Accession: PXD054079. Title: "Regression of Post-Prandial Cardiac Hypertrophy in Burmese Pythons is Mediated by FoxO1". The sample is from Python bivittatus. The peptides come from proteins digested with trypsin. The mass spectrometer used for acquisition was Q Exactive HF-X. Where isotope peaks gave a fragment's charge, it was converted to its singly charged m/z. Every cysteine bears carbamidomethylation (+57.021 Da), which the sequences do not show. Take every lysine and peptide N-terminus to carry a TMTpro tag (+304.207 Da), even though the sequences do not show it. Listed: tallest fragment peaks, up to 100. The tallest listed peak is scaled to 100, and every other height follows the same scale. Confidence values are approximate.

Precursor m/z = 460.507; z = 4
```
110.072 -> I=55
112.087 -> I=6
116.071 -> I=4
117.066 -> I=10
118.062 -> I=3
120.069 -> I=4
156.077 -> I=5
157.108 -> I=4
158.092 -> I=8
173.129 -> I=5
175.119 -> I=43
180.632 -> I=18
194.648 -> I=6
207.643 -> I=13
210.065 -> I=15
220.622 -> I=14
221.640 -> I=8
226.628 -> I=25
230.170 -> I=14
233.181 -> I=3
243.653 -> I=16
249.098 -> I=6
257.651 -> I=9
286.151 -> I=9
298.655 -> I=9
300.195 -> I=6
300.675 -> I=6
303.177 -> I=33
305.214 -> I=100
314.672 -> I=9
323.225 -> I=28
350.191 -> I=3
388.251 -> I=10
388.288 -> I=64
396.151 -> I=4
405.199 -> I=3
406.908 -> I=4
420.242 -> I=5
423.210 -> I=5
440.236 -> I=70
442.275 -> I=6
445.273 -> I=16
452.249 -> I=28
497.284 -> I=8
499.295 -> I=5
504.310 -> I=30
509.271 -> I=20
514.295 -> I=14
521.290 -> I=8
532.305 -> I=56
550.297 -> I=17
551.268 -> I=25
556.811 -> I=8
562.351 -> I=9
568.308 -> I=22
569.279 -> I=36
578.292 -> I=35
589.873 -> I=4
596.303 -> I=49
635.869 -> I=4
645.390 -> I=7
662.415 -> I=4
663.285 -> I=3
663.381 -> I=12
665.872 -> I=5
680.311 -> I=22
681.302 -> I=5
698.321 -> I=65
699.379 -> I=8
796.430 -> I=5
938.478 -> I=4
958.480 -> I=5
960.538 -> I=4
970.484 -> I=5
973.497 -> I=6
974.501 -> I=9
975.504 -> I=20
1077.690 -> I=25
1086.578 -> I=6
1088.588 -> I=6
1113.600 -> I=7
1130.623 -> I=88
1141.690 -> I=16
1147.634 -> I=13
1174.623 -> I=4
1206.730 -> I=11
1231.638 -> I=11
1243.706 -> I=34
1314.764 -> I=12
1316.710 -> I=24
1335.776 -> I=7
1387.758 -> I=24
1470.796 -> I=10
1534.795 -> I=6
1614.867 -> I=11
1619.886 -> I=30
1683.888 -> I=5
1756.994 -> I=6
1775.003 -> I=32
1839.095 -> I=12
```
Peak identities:
* 175.119 = y1
* 303.177 = y2
* 440.236 = y3
* 220.622 = y3++
* 569.279 = y4
* 698.321 = y5
* 1130.623 = y6
* 1243.706 = y7
* 665.872 = y8++
* 1387.758 = y9
* 452.249 = b1
* 509.271 = b2
* 596.303 = b3
* 1141.690 = b5
* 635.869 = b6++
* 157.108 = y1-H2O
* 158.092 = y1-NH3
* 286.151 = y2-NH3
* 423.210 = y3-NH3
* 551.268 = y4-H2O
* 680.311 = y5-H2O
* 1113.600 = y6-NH3
* 556.811 = y6-H2O++
* 445.273 = b2-CH4SO
* 532.305 = b3-CH4SO
* 578.292 = b3-H2O
* 645.390 = b4-CH4SO
* 1077.690 = b5-CH4SO
* 1206.730 = b6-CH4SO
* 1335.776 = b7-CH4SO
* 568.308 = a3
* 396.151 = EEH internal
* 562.351 = KE internal
* 110.072 = imm(H)
* 112.087 = imm(R-NH3)
* 305.214 = tag ion
Call: M(ox)GSLKEEHQR (prob. 0.99)
Modified residues: oxidation on M1 | Molecular formula: C65[13C]14H133N19[15N]4O24S | Monoisotopic mass: 1837.9966 Da | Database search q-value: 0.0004 | Protein match: Sarcolemmal membrane-associated protein (SLMAP, A0A9F2QB94) | Taxon: Python bivittatus | Precursor neutral mass: 1837.999 Da